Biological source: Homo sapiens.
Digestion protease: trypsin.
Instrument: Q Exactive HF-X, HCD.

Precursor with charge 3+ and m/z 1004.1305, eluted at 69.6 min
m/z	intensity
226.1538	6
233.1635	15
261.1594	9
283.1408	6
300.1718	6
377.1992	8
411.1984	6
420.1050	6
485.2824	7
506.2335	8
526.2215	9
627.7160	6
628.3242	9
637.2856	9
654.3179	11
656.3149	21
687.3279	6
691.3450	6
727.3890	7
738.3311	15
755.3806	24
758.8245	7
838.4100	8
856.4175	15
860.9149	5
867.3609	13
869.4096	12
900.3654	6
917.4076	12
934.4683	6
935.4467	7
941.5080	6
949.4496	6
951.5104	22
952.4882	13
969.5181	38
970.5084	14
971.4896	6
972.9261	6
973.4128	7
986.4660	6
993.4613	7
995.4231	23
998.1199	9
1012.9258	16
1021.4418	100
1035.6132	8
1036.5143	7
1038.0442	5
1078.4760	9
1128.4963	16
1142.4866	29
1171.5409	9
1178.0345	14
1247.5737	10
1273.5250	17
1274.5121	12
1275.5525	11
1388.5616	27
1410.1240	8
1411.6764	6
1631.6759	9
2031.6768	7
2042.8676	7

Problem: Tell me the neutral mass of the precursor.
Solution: 3009.370 Da; that is (m/z − 1.00728) times 3.

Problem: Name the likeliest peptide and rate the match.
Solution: FLSNGHVTIPGQQDKDMFQETMEAMR
P(correct): 99%
Alternative assignments: none close

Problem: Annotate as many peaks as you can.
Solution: 233.1635 a2, 261.1594 b2, 283.1408 PGQ internal, 377.1992 y3, 411.1984 PGQQ internal, 506.2335 y4, 526.2215 PGQQD internal, 637.2856 y5, 654.3179 PGQQDK internal, 656.3149 b6, 727.3890 a7, 738.3311 y6, 755.3806 b7, 758.8245 y12++, 838.4100 b8-H2O, 856.4175 b8, 860.9149 b16-NH3++, 867.3609 y7, 917.4076 y24+++, 951.5104 b9-H2O, 952.4882 b9-NH3, 969.5181 b9, 972.9261 y16++, 995.4231 y8, 998.1199 precursor-H2O+++, 1012.9258 y17-NH3++, 1021.4418 y17++, 1128.4963 y19++, 1142.4866 y9, 1178.0345 y20++, 1273.5250 y10, 1388.5616 y11, 1410.1240 b25-NH3++, 1631.6759 y13